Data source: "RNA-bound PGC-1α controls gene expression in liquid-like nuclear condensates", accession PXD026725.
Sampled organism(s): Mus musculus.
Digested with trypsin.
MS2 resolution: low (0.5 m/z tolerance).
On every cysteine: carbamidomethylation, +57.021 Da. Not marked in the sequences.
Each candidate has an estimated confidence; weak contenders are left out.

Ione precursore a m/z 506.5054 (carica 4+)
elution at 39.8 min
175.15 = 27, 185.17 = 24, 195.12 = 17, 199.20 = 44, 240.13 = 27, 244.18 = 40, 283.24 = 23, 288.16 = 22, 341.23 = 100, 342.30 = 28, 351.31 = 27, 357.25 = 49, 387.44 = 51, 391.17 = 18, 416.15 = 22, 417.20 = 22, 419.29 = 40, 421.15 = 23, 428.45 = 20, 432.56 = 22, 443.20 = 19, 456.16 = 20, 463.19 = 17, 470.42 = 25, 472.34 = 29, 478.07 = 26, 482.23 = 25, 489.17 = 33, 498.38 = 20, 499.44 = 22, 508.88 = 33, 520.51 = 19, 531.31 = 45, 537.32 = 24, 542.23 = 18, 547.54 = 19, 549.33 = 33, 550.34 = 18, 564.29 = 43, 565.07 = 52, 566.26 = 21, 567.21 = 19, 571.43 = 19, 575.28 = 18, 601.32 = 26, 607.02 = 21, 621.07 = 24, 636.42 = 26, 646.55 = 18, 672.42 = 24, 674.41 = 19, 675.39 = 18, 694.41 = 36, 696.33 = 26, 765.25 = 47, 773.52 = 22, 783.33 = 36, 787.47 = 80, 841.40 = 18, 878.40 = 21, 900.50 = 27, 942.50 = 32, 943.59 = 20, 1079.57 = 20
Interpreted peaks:
y2: 244.18
y3: 341.23
y7^2: 387.44
b4-H2O: 421.15
y9^2: 472.34
y11^2: 564.29
y12^2: 621.07
y6: 636.42
b13^2: 694.41
b6: 696.33
b7-H2O: 765.25
b15^2 or y7: 773.52
b7: 783.33
b8-H2O: 878.40
Call: EDHGQESLLAGLHGTHPPK
Probability correct: 99%
Calculated monoisotopic mass: 2021.9919 Da; Explained intensity: 29%; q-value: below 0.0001